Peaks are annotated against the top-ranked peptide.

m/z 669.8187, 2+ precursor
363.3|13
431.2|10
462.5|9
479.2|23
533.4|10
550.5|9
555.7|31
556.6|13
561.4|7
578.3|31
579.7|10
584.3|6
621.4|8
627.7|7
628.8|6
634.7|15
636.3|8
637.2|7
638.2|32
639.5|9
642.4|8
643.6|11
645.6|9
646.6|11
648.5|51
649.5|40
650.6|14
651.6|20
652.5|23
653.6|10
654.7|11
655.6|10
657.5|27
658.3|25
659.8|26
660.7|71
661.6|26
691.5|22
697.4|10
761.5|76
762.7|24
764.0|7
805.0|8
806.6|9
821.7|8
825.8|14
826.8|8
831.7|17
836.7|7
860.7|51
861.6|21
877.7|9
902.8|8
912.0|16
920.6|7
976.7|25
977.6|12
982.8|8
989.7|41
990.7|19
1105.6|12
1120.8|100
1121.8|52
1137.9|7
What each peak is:
y3: 363.3
y4: 462.5
b4: 479.2
y5: 533.4
a5: 550.5
b5: 578.3
y11++: 634.7
y6: 648.5
prec-H2O++: 660.7
b6: 691.5
y7: 761.5
y7 13C: 762.7
b7: 806.6
y8: 860.7
y8 13C: 861.6
b8: 877.7
b9: 976.7
b9 13C: 977.6
y9: 989.7
y9 13C: 990.7
b10: 1105.6
y10: 1120.8
y10 13C: 1121.8
Plausible peptides:
1. AM(ox)MEVIDAVESK 90%
2. AMM(ox)EVIDAVESK 5%
These differ only in where the modification sits.
Modifications: oxidation on M2
Mass error: +1.6 ppm
Explained intensity: 56%
Backbone bonds with an ion: 10 of 11
Precursor neutral mass: 1337.623 Da
Residues the ladder does not order: S11-K12

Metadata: The material is from Selaginella moellendorffii. Sample details: run type: fraction series; material: green tissue; extract: native protein extract, size exclusion chromatography; fraction: SEC fraction 04. The digest was prepared with trypsin. Which instrument? Orbitrap Fusion Lumos. The fragment scans are low resolution (about ±0.5 m/z).